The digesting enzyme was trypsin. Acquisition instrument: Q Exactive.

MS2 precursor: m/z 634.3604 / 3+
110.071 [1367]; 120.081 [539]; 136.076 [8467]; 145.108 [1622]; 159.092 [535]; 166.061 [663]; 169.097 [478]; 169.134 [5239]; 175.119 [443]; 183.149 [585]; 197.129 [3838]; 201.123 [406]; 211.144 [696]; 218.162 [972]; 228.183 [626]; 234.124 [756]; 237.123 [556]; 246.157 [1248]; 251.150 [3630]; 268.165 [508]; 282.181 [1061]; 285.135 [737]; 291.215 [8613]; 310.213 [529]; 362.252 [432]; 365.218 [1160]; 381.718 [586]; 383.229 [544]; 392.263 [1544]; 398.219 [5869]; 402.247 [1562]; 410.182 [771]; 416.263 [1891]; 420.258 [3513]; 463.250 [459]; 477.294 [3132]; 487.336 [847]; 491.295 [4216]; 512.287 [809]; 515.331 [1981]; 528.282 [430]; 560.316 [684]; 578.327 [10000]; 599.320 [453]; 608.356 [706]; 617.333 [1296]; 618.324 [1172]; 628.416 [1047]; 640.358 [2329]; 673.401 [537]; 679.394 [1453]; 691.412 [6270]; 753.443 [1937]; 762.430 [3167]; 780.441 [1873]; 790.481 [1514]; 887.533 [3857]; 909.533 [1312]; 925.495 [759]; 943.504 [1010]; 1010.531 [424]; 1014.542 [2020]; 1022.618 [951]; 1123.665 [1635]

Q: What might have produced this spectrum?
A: IHFPLATYAPVISAEK[iTRAQ4plex]
Reliability: secure
Other contenders: none in contention

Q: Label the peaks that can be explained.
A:
- H immonium, 110.071
- F immonium, 120.081
- Y immonium, 136.076
- intact tag, 145.108
- int AP, 169.097
- int PV-CO, 169.134
- int PL-CO, 183.149
- int PV, 197.129
- int IS, 201.123
- int PL, 211.144
- b2, 251.150
- int APV, 268.165
- int PLA, 282.181
- int HF, 285.135
- y1, 291.215
- int PVI, 310.213
- b7-H2O^2+, 381.718
- int PLAT, 383.229
- b3, 398.219
- y2-H2O, 402.247
- y2, 420.258
- b8-H2O^2+, 463.250
- y3, 491.295
- y4-H2O, 560.316
- y4, 578.327
- b5, 608.356
- int PLATYA, 617.333
- y5-H2O, 673.401
- b6, 679.394
- y5, 691.412
- b7-H2O, 762.430
- b7, 780.441
- y6, 790.481
- y7, 887.533
- b8-H2O, 925.495
- b8, 943.504
- b9, 1014.542